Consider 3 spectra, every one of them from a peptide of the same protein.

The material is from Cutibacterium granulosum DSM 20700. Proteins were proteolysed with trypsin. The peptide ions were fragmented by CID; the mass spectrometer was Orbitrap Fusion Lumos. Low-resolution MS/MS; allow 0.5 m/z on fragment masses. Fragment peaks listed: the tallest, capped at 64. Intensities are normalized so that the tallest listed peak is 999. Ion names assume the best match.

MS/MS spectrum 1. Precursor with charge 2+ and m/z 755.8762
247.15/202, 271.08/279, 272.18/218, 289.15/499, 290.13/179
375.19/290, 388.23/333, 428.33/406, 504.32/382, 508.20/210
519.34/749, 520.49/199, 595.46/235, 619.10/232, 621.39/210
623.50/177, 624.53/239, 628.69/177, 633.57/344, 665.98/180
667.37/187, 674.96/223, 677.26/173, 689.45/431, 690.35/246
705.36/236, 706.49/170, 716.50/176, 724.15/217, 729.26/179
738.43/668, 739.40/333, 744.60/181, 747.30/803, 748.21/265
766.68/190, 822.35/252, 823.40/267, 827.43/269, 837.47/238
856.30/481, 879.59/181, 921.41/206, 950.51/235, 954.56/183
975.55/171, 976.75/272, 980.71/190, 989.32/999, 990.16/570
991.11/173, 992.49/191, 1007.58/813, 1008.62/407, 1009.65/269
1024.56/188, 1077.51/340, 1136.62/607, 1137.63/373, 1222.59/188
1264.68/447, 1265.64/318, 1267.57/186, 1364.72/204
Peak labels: 289.15 -> y3 +AAK | 388.23 -> y4 +V | 519.34 -> y5 +M | 689.45 -> y7 +GI | 950.51 -> y9 +NF | 1007.58 -> y10 +G | 1136.62 -> y11 +E | 1264.68 -> y12 +Q | 247.15 -> b2 +M[+15.9949]V | 375.19 -> b3 +Q | 822.35 -> b7 | 992.49 -> b9 +GI | 1222.59 -> b11 +MV | 1364.72 -> b13 +AA | 975.55 -> b9-NH3 | 504.32 -> b4 or y10 2+ | 747.30 -> prec-H2O 2+ | 520.49 -> y5 iso1 | 690.35 -> y7 iso1 | 1008.62 -> y10 iso1 | 1137.63 -> y11 iso1 | 1265.64 -> y12 iso1
First choice: M[+15.9949]VQEGNFGIMVAAK
Chance of being right: 99%

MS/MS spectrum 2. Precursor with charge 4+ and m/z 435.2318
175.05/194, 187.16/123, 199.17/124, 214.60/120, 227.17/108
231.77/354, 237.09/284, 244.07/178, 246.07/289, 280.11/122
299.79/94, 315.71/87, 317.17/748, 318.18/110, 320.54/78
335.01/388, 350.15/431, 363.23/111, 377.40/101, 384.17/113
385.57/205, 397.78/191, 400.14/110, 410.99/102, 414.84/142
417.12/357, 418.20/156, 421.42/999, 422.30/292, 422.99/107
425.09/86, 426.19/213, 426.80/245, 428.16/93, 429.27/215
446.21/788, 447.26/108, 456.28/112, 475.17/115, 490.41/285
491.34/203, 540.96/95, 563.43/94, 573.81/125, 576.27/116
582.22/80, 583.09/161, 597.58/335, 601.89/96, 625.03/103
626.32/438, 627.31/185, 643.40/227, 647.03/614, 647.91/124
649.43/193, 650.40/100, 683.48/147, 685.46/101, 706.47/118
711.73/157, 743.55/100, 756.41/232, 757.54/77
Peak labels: 175.05 -> y1 +R | 246.07 -> y2 +A | 317.17 -> y3 +A | 446.21 -> y4 +E | 414.84 -> y7 2+ +PWV | 540.96 -> y9 2+ +DH | 576.27 -> y10 2+ +A | 625.03 -> y11 2+ +P | 417.12 -> y11 3+ | 597.58 -> b10 2+ | 647.03 -> b11 2+ +V | 428.16 -> y4-H2O | 363.23 -> a3 | 447.26 -> y4 iso1
First choice: VKYVPADHPWVEAAR
Chance of being right: 99%

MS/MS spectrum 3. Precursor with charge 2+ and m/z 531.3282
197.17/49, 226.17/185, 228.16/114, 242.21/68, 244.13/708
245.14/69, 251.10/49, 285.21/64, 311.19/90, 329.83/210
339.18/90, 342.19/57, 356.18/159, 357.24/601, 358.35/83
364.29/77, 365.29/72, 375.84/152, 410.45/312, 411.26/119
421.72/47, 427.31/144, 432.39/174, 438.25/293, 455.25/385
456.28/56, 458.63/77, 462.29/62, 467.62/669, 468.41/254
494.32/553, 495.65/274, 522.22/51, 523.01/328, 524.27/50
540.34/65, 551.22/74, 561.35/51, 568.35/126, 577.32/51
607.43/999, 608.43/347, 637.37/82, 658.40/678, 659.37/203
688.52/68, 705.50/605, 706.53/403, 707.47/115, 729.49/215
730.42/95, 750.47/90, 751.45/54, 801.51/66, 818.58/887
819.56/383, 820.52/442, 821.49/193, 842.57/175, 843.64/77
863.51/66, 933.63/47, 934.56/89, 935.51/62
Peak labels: 244.13 -> y2 +PK | 357.24 -> y3 +L | 494.32 -> y4 +H | 607.43 -> y5 +I | 706.53 -> y6 +V | 820.52 -> y7 +N | 933.63 -> y8 +L | 467.62 -> y8 2+ | 242.21 -> b3 +AGL | 356.18 -> b4 +N | 455.25 -> b5 +V | 568.35 -> b6 +I | 705.50 -> b7 +H | 818.58 -> b8 +L | 226.17 -> y2-H2O | 339.18 -> b4-NH3 | 438.25 -> b5-NH3 | 801.51 -> b8-NH3 | 427.31 -> a5 | 540.34 -> a6 | 358.35 -> y3 iso1 | 456.28 -> b5 iso1 | 608.43 -> y5 iso1 | 707.47 -> y6 iso1 | 819.56 -> b8 iso1 | 821.49 -> y7 iso1
First choice: AGLNVIHLPK
Chance of being right: 99%

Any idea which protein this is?
ATP-dependent 6-phosphofructokinase (pfkA, U1FCF5).

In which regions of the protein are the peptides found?
AGLNVIHLPK (125-134), MVQEGNFGIMVAAK (323-336), VKYVPADHPWVEAAR (352-366).

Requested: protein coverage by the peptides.
39 of 374 residues; coverage 10%.